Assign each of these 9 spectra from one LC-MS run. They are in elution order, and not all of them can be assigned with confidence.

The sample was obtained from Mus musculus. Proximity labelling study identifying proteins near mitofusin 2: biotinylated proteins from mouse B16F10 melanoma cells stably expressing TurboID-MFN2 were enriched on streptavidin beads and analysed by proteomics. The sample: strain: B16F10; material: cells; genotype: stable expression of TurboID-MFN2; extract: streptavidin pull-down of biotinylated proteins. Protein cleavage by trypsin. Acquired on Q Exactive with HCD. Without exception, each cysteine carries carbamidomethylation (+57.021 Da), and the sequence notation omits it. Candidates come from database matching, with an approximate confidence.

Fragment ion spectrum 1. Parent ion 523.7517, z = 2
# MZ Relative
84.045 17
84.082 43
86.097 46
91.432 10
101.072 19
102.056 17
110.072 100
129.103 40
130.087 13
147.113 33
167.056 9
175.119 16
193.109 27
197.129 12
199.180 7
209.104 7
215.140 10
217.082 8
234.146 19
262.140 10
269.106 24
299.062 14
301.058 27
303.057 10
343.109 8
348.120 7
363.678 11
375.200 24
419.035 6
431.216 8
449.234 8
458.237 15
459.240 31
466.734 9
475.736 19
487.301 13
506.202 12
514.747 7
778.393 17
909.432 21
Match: HMESLSQSK - 0.85; or another sequence or form - 0.15
PTMs: none
Matched intensity: 57%
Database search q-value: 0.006
Neutral mass: 1045.489 Da
Explained peaks: 84.045 [imm. E-H2O]; 84.082 [imm. K-NH3]; 86.097 [imm. L/I]; 101.072 [imm. Q]; 102.056 [imm. E]; 110.072 [imm. H]; 129.103 [y(1)-H2O]; 130.087 [y(1)-NH3]; 147.113 [y(1)]; 234.146 [y(2)]; 269.106 [b(2)]; 348.120 [internal MES]; 449.234 [y(4)]; 514.747 [prec-H2O²⁺]; 778.393 [y(7)]; 909.432 [y(8)]

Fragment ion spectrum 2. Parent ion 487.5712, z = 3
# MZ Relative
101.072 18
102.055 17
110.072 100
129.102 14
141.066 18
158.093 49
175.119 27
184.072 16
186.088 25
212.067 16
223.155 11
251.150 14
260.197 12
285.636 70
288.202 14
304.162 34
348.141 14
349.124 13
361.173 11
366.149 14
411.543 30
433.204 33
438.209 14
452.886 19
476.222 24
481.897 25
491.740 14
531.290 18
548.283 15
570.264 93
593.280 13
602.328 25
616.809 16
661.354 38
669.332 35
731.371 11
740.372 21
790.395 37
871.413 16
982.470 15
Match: NNHLNQAVHEER - 0.99
PTMs: none
Matched intensity: 71%
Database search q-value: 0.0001
Neutral mass: 1459.692 Da
Explained peaks: 101.072 [imm. Q]; 102.055 [imm. E]; 110.072 [imm. H]; 158.093 [y(1)-NH3]; 175.119 [y(1)]; 212.067 [b(2)-NH3]; 223.155 [internal HL-CO]; 251.150 [internal HL]; 285.636 [y(4)²⁺]; 304.162 [y(2)]; 348.141 [b(3)-H2O]; 349.124 [b(3)-NH3]; 361.173 [b(6)²⁺]; 366.149 [b(3)]; 411.543 [y(10)³⁺]; 433.204 [y(3)]; 481.897 [prec-NH3³⁺]; 491.740 [y(8)²⁺]; 548.283 [y(9)²⁺]; 570.264 [y(4)]; 593.280 [b(5)]; 616.809 [y(10)²⁺]; 669.332 [y(5)]; 740.372 [y(6)]; 982.470 [y(8)]

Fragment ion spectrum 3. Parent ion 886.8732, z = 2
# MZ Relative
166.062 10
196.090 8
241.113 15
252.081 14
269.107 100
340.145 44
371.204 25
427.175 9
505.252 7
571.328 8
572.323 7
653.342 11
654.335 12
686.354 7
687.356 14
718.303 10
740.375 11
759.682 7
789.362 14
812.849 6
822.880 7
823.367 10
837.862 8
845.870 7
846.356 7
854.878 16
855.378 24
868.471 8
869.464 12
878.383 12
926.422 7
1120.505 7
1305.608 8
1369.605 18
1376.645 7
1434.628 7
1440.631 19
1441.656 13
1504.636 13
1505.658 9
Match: MHASYQETQQM[Oxidation]QM[Oxidation]K - 0.90
PTMs: oxidation on M11 and oxidation on M13
Matched intensity: 47%
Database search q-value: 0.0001
Neutral mass: 1771.732 Da
Explained peaks: 241.113 [a(2)]; 269.107 [b(2)]; 340.145 [b(3)]; 427.175 [b(4)]; 718.303 [b(6)]; 812.849 [y(13)-NH3²⁺]; 854.878 [prec-CH4SO²⁺]; 855.378 [prec-CH4SO²⁺+i]; 926.422 [y(7)]; 1369.605 [y(11)-CH4SO]; 1504.636 [y(12)]

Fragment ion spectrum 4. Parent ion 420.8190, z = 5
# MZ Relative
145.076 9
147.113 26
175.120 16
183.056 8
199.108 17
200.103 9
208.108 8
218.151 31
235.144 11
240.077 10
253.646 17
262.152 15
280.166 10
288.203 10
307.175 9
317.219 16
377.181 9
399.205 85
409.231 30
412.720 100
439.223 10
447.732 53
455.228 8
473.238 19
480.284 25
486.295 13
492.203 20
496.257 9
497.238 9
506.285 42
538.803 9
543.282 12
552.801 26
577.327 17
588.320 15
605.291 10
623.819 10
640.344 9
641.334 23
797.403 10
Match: TDKQPAQRPSHCTIYVAK - 0.90
PTMs: only the fixed ones
Matched intensity: 20%
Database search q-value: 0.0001
Neutral mass: 2099.059 Da
Explained peaks: 147.113 [y(1)]; 218.151 [y(2)]; 317.219 [y(3)]; 455.228 [b(4)-H2O]; 473.238 [b(4)]; 480.284 [y(4)]; 496.257 [y(8)²⁺]; 543.282 [y(14)³⁺]; 623.819 [b(11)²⁺]

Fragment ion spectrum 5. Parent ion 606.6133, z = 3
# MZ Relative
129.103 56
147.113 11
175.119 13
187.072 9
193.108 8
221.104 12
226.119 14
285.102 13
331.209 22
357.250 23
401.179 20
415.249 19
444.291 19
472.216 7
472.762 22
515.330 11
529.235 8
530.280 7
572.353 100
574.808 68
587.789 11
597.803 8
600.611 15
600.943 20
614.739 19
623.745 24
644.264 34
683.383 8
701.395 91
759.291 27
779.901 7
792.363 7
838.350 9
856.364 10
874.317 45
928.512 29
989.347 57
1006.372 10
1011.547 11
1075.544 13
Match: REDAGDDDDKEGAIGVR - 0.99
PTMs: none
Matched intensity: 66%
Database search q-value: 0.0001
Neutral mass: 1816.818 Da
Explained peaks: 175.119 [y(1)]; 187.072 [internal DA]; 331.209 [y(3)]; 401.179 [b(3)]; 415.249 [y(8)²⁺]; 444.291 [y(4)]; 472.216 [b(4)]; 472.762 [y(9)²⁺]; 515.330 [y(5)]; 529.235 [b(5)]; 530.280 [y(10)²⁺]; 572.353 [y(6)]; 587.789 [y(11)²⁺]; 600.611 [prec-H2O³⁺]; 600.943 [prec-NH3³⁺]; 614.739 [b(11)-H2O²⁺]; 623.745 [b(11)²⁺]; 644.264 [b(6)]; 683.383 [y(7)-H2O]; 701.395 [y(7)]; 759.291 [b(7)]; 874.317 [b(8)]; 989.347 [b(9)]

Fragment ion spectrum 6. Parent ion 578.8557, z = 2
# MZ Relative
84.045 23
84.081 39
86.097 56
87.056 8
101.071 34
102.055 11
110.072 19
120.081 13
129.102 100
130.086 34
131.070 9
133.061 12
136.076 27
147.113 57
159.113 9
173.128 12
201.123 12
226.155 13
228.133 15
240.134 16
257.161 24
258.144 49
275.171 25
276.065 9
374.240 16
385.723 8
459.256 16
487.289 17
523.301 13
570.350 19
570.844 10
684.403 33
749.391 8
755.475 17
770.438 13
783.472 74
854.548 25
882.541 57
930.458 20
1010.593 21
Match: IRELTAVVQK - 0.85; or another sequence or form - 0.15
PTMs: none
Matched intensity: 72%
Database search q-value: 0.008
Neutral mass: 1155.697 Da
Explained peaks: 84.045 [imm. E-H2O]; 84.081 [imm. K-NH3]; 86.097 [imm. L/I]; 101.071 [imm. Q]; 102.055 [imm. E]; 129.102 [y(1)-H2O]; 130.086 [y(1)-NH3]; 147.113 [y(1)]; 228.133 [internal VQ]; 257.161 [y(2)-H2O]; 258.144 [y(2)-NH3]; 275.171 [y(2)]; 374.240 [y(3)]; 684.403 [b(6)]; 755.475 [a(7)]; 783.472 [b(7)]; 854.548 [a(8)]; 882.541 [b(8)]; 1010.593 [b(9)]

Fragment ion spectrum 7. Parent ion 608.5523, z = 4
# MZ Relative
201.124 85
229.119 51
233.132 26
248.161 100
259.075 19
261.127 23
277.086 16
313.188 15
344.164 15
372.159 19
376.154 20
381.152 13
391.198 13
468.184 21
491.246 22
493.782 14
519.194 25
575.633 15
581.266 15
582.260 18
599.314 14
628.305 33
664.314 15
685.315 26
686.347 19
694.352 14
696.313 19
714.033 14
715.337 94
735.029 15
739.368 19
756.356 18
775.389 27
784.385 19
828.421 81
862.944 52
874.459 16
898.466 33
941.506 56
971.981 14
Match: VEM[Oxidation]LM[Oxidation]APSKEQDVLLSHQDTK - 0.99
PTMs: oxidation on M3 and oxidation on M5
Matched intensity: 76%
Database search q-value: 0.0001
Neutral mass: 2430.180 Da
Explained peaks: 201.124 [a(2)]; 229.119 [b(2)]; 233.132 [internal M[Oxidation]L-CO]; 248.161 [y(2)]; 259.075 [internal EM[Oxidation]-H2O]; 261.127 [internal M[Oxidation]L]; 277.086 [internal EM[Oxidation]]; 313.188 [internal PSK]; 376.154 [b(3)]; 381.152 [internal HQD]; 468.184 [internal SHQD]; 491.246 [y(4)]; 575.633 [y(15)³⁺]; 599.314 [y(16)³⁺]; 628.305 [y(5)]; 685.315 [internal PSKEQD]; 696.313 [b(12)²⁺]; 715.337 [y(6)]; 735.029 [y(19)³⁺]; 828.421 [y(7)]; 862.944 [y(15)²⁺]; 898.466 [y(16)²⁺]; 941.506 [y(8)]; 971.981 [y(17)²⁺]

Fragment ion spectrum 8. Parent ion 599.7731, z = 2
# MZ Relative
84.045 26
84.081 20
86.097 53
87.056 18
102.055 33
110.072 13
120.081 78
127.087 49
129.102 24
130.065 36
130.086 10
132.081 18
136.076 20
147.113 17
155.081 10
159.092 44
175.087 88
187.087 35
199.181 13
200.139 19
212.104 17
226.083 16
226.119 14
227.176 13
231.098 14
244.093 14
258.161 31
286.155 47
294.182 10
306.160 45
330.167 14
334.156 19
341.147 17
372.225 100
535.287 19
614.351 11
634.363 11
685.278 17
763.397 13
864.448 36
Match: unassigned
Neutral mass: 1197.532 Da

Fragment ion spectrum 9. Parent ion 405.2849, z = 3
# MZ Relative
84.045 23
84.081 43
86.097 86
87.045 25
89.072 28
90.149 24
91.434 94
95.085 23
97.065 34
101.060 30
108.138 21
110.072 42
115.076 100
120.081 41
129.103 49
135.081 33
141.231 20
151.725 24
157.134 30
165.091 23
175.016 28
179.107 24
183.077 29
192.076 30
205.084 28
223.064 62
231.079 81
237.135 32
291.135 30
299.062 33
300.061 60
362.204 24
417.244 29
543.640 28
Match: unidentified
Neutral mass: 1212.833 Da